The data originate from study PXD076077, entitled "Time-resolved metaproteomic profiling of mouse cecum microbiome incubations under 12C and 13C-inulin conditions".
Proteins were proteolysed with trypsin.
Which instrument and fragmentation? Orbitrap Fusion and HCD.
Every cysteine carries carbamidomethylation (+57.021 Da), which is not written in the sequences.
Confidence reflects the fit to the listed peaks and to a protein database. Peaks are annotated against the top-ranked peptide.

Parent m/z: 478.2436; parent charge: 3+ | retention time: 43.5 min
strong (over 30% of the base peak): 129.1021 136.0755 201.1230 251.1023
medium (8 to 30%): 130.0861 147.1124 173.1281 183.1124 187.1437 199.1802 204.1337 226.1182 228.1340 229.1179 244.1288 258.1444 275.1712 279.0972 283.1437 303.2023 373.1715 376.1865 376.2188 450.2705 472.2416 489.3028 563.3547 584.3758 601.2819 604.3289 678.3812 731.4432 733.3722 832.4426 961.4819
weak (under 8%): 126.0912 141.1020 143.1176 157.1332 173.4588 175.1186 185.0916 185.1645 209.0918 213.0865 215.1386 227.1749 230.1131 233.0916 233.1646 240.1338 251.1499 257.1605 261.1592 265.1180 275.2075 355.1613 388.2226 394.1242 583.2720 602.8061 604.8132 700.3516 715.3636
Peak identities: {"201.1230": "a(2)", "129.1021": "y(1)-H2O", "376.2188": "y(3)", "147.1124": "y(1)", "604.3289": "y(5)", "229.1179": "b(2)", "601.2819": "b(5)", "258.1444": "y(2)-NH3", "733.3722": "y(6)", "130.0861": "y(1)-NH3", "489.3028": "y(4)", "373.1715": "int. DKE", "275.1712": "y(2)", "961.4819": "y(8)", "472.2416": "b(4)", "832.4426": "y(7)", "602.8061": "y(10)++", "700.3516": "b(6)", "257.1605": "y(2)-H2O", "715.3636": "y(6)-H2O", "355.1613": "int. DKE-H2O", "583.2720": "b(5)-H2O"}
Rank 1: DLDKEVEDLTQK, very strong
Calculated mass: 1431.7093 Da; Mass error: -0.2 ppm; Explained intensity: 44%; Bond coverage: 9 of 11; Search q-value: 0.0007; Observed mass: 1431.709 Da